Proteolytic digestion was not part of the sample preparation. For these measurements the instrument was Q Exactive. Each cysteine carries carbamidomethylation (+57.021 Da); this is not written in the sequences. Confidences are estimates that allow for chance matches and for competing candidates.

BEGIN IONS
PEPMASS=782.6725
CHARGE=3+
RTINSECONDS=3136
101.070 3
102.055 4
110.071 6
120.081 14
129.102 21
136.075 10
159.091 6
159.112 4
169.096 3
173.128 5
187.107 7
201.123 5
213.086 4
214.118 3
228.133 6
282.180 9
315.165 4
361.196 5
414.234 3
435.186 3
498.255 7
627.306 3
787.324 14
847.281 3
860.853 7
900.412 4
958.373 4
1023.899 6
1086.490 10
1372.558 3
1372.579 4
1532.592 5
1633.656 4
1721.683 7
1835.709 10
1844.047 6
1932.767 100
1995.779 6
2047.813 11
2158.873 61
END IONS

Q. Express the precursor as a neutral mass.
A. First m/z − 1.00728, then × 3: 2344.996 Da.

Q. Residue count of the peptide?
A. The peptide is 19 residues long.

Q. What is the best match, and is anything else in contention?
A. VSINPDSTCGNDWICEHRW
Confidence: 99%

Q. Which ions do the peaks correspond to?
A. 1932.77 (y15); 787.32 (y5); 1835.71 (y14); 1086.49 (y7); 282.18 (b3-H2O); 498.26 (y3); 860.85 (y13^2); 187.11 (b2); 228.13 (IN internal); 1023.90 (y16^2); 110.07 (imm. H); 159.09 (imm. W); 201.12 (SI internal); 173.13 (SI-CO internal); 1532.59 (y11); 361.20 (y2); 900.41 (y6); 1633.66 (y12); 958.37 (y15-NH3^2); 102.06 (imm. E); 315.17 (SIN internal); 159.11 (a2); 213.09 (PD internal); 1372.58 (y10); 169.10 (b2-H2O); 414.23 (b4); 627.31 (y4)

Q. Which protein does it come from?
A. Alpha-amylase 1 (Amy1, P00687), residues 385 to 403.

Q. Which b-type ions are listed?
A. b2 and b4.

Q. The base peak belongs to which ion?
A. m/z 1932.767 corresponds to y15, i.e. the last 15 residues (PDSTCGNDWICEHRW), charge 1+.

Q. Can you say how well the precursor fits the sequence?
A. Calculated m/z 782.6724 implies an error of +0.1 ppm.